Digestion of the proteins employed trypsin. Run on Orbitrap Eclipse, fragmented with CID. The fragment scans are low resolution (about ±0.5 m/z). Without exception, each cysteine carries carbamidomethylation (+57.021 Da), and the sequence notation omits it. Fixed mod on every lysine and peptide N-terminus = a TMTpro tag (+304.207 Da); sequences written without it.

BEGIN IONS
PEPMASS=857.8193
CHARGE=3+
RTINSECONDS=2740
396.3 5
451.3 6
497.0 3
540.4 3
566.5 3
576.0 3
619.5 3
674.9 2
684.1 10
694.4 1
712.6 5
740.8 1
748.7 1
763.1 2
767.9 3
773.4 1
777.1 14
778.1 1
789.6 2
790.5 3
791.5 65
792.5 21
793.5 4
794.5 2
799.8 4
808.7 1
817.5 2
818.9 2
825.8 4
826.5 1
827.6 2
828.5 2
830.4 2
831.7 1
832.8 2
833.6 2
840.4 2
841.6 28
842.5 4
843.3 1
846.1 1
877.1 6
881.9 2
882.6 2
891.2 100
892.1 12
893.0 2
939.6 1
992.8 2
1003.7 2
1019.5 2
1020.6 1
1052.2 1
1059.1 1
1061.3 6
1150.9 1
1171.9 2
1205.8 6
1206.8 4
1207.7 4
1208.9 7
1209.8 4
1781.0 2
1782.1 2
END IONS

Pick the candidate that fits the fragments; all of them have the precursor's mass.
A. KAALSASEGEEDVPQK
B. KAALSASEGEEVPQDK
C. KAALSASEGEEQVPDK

B, which is KAALSASEGEEVPQDK.

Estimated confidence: 0.99
Explained peaks: 451.3 y(1), 566.5 y(2), 791.5 y(4), 396.3 y(4)++, 1019.5 y(6), 1205.8 y(8), 497.0 b(4)++, 540.4 b(5)++, 576.0 b(6)++, 619.5 b(7)++, 684.1 b(8)++, 712.6 b(9)++, 777.1 b(10)++, 841.6 b(11)++, 1781.0 b(12), 891.2 b(12)++, 1003.7 b(14)++, 1061.3 b(15)++, 792.5 y(4) isotope, 1020.6 y(6) isotope, 1206.8 y(8) isotope, 1782.1 b(12) isotope